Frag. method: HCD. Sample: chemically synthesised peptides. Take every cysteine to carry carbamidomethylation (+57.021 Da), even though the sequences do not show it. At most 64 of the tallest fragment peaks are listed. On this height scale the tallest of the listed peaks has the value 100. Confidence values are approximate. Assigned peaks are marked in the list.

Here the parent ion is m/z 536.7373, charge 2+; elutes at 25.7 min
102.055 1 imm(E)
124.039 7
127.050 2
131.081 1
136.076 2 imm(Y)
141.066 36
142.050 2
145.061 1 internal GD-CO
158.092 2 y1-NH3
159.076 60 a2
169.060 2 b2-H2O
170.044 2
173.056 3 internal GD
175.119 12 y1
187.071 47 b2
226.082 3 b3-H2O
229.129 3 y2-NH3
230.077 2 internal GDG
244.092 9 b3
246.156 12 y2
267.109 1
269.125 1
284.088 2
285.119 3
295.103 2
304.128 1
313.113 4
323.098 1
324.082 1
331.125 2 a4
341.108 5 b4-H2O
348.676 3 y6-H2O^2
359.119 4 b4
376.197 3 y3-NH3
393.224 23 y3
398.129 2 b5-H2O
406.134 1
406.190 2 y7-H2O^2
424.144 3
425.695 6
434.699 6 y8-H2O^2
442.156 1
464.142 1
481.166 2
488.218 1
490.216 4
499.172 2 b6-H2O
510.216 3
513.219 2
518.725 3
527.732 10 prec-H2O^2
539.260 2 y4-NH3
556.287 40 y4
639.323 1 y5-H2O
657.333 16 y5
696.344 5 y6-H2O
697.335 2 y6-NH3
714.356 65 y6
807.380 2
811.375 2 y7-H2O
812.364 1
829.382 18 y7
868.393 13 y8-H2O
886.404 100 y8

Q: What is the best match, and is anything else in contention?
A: GEGDGTYFAR (confidence 0.99)